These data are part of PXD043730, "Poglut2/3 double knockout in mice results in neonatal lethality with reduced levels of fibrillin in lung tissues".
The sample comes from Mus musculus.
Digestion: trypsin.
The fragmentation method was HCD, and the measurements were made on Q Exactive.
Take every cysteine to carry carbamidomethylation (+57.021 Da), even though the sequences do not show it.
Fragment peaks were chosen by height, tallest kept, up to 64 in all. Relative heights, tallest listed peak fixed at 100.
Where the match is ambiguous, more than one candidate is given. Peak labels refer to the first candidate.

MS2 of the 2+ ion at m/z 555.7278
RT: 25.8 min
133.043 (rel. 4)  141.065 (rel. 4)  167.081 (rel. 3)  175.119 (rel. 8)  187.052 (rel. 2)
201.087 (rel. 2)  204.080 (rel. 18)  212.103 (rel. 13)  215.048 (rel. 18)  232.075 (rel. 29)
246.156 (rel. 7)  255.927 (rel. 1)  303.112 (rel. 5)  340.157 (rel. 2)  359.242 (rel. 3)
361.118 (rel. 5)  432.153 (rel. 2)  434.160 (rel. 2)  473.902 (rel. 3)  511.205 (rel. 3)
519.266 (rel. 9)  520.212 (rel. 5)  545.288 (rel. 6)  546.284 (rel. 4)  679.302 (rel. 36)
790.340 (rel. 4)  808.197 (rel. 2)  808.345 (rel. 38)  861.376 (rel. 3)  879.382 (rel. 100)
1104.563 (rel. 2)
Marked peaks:
mz,ion
175.119,y1 +R
246.156,y2 +A
359.242,y3 +L
519.266,y4 +C
679.302,y5 +C
340.157,y5²⁺
808.345,y6 +E
879.382,y7 +A
520.212,y8²⁺ +C
232.075,b2 +AC
303.112,b3 +A
432.153,b4 +E
790.340,y6-H2O
861.376,y7-H2O
511.205,y8-H2O²⁺
204.080,a2
201.087,internal-AE
361.118,internal-CAE
133.043,Imm-C(cam)
Shortlist:
  ACAECCLAR [secure]
Molecular formula: C41H71N15O15S3
Intensity explained: 82%
Bonds covered: 8 of 8
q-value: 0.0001
Measured neutral mass: 1109.441 Da